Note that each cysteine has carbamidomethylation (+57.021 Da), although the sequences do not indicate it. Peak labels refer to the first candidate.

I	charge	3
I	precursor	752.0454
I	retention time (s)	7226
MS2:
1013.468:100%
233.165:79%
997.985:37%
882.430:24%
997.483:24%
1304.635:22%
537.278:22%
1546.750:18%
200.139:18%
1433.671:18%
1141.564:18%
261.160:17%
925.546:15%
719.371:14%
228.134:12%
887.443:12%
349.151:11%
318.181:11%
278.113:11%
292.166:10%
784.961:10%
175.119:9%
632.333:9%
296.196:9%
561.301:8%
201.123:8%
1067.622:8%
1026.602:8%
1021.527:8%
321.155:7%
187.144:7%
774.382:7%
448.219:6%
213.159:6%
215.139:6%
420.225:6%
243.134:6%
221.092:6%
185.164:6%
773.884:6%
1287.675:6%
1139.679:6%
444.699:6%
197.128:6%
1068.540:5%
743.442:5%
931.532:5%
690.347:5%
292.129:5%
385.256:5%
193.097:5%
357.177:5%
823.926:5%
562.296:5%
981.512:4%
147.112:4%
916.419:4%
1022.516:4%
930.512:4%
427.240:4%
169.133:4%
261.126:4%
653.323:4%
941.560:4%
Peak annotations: 1013.468: y_8 | 233.165: a_2 | 997.985: y_17(2+) M+1 | 997.483: y_17(2+) | 1304.635: y_10 | 537.278: y_4 | 1546.750: y_12 | 1433.671: y_11 | 1141.564: y_9 | 261.160: b_2 | 228.134: internal-GAV | 887.443: y_15(2+) | 349.151: internal-GYGA | 318.181: b_3 | 278.113: internal-GYG | 292.166: internal-YK | 175.119: y_1 | 774.382: y_12(2+) M+1 | 213.159: internal-VL | 215.139: internal-LE-28 | 243.134: internal-LE | 221.092: internal-GY | 185.164: internal-VL-28 | 773.884: y_12(2+) | 292.129: internal-YGA | 193.097: internal-GY-28 | 916.419: y_7 | 261.126: internal-PY
Hits:
  FIGYGAVLEYKPYTDTNFR | 99%
Modifications: none | Error: +1.7 ppm | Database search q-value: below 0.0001 | Residues the ladder does not order: F1-I2, G5-V7, Y13-D15, T16-F18

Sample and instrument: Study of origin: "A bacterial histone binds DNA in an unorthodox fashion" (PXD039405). The sample: organism: Bdellovibrio bacteriovorus; material: cells; extract: whole cell extract; method: Q Exactive, HCD, 120 min gradient. Cleaved with trypsin. MS/MS fragmentation: HCD.